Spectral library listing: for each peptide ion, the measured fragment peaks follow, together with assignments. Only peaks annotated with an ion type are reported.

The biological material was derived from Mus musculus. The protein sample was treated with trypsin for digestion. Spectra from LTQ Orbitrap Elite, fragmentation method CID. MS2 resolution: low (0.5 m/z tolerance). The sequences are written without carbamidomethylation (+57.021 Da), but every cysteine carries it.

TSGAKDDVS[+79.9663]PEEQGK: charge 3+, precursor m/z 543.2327
m=427.6;h=0.03 y_7++
m=509.8;h=0.12 y_14+++
m=510.8;h=1.00 p-H3PO4+++
m=687.3;h=0.02 y_6
m=712.9;h=0.03 b_13++
m=720.5;h=0.23 y_13++
Confidence: very strong, 99%

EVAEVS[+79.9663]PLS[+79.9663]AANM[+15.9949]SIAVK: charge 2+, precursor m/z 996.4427
m=317.2;h=0.06 y_3
m=778.3;h=0.11 y_7
m=847.3;h=0.22 y_15++
m=849.4;h=0.08 y_8
m=882.6;h=0.09 y_16++
m=920.6;h=0.13 y_9
m=932.2;h=0.09 y_17++
m=947.5;h=1.00 p-H3PO4++
m=1087.5;h=0.07 y_10
m=1116.4;h=0.05 b_11-H3PO4
m=1200.5;h=0.06 y_11
m=1297.5;h=0.10 y_12
m=1298.6;h=0.07 y_12 13C
m=1464.5;h=0.12 y_13 or b_14-H3PO4
Confidence: strong, 95%